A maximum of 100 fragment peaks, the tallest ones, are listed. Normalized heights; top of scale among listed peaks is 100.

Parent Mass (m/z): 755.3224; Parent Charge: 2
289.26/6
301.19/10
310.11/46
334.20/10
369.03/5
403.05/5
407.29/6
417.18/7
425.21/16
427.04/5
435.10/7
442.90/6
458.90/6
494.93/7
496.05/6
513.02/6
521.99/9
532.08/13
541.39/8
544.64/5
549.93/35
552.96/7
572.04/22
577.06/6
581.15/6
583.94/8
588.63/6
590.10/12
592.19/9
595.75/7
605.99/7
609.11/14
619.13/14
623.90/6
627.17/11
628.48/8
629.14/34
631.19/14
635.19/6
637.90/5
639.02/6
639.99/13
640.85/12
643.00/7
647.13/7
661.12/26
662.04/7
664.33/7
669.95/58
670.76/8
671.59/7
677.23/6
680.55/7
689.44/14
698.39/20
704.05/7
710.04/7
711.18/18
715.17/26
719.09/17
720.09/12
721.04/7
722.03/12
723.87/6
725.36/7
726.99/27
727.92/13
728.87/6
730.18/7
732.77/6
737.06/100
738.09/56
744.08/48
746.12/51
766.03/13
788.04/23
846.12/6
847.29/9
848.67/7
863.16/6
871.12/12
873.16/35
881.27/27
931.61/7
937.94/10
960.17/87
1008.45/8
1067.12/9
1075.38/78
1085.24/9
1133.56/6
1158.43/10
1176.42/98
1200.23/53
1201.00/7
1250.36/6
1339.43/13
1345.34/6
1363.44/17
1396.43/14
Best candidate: IGYTDSEN(deam)GFDYK (confidence 99%)
Intensity explained: 52%
Bonds covered: 12 of 12
Measured neutral mass: 1508.630 Da
Residues whose order the peaks leave open: none
Identified fragments: 310.11 = y2; 334.20 = b3; 417.18 = b4-H2O; 425.21 = y3; 435.10 = b4; 521.99 = a5; 532.08 = b5-H2O; 549.93 = b5; 572.04 = y4; 588.63 = y10++; 609.11 = a6; 619.13 = b6-H2O; 629.14 = y5; 669.95 = y11++; 744.08 = y6; 746.12 = prec-H2O++; 766.03 = b7; 863.16 = b8-H2O; 873.16 = y7; 881.27 = b8; 960.17 = y8; 1075.38 = y9; 1085.24 = b10; 1176.42 = y10; 1200.23 = b11; 1339.43 = y11; 1345.34 = b12-H2O; 1363.44 = b12; 1396.43 = y12

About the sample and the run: Digestion of the proteins employed trypsin. Precursors were fragmented using CID; instrument: Orbitrap Fusion Lumos. Fragment tolerance: 0.5 m/z.